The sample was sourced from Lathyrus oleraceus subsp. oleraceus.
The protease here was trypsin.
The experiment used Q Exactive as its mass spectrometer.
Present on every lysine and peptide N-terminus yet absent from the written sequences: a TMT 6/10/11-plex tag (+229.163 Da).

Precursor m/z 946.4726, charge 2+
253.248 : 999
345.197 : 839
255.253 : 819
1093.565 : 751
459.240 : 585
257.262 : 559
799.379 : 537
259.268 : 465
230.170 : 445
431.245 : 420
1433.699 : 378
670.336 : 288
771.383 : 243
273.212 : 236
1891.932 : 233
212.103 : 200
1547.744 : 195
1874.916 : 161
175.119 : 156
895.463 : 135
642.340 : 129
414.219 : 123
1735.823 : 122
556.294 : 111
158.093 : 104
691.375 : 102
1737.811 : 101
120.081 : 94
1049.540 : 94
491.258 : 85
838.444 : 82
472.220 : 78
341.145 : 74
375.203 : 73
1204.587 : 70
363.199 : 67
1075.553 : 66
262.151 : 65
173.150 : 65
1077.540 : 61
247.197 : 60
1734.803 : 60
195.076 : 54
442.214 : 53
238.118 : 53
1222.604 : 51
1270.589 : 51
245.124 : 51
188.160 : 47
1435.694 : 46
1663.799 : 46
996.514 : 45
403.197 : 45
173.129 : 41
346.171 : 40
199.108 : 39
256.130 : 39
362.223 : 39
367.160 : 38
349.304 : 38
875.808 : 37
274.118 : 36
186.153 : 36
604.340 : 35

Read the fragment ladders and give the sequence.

Precursor at m/z 946.4726 and 2+, hence neutral mass 1890.931 Da.

With water plus a proton (19.018) as the starting point, the y ladder from the C-terminus reads:
y1 175.119: +156.101 = R
y2 262.151: +87.032 = S
y3 363.199: +101.048 = T
y4 491.258: +128.059 = Q
y5 604.340: +113.082 = L/I
y6 691.375: +87.035 = S
y7 838.444: +147.069 = F
y8 895.463: +57.019 = G
y9 996.514: +101.051 = T
y10 1093.565: +97.051 = P
y11 1222.604: +129.039 = E
y13 1433.699: +211.095 = a gap (could be N + P, in either order)
y14 1547.744: +114.045 = N
What remains between the final y ion and the whole peptide (MH+)? 344.19 = D with the terminal +229.16

b ions, from the N-terminus, starting at a proton (1.007):
b1 345.197: +344.190 = D with the terminal +229.16
b2 459.240: +114.043 = N
b3 556.294: +97.054 = P
b4 670.336: +114.042 = N
b5 799.379: +129.043 = E

The matched peptide is DNPNEPTGFSIQTSR, calculated mass 1890.927 Da. Note that the steps do not separate L from I.

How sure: almost certain, 99%
Labelled peaks:
ion	m/z
imm(F)	120.081
y1-NH3	158.093
y1	175.119
int PT	199.108
int NP	212.103
whole tag	230.170
int PTG-H2O	238.118
y2-NH3	245.124
int PTG	256.130
y2	262.151
int PNE	341.145
b1	345.197
y3-NH3	346.171
y3	363.199
int PTGF	403.197
a2	431.245
b2-NH3	442.214
b2	459.240
y4	491.258
b3	556.294
y5	604.340
a4	642.340
b4	670.336
y6	691.375
a5	771.383
b5	799.379
y7	838.444
y8	895.463
y9	996.514
y10-H2O	1075.553
y10	1093.565
y11-H2O	1204.587
y11	1222.604
b10-H2O	1270.589
y13	1433.699
y14	1547.744
prec	1891.932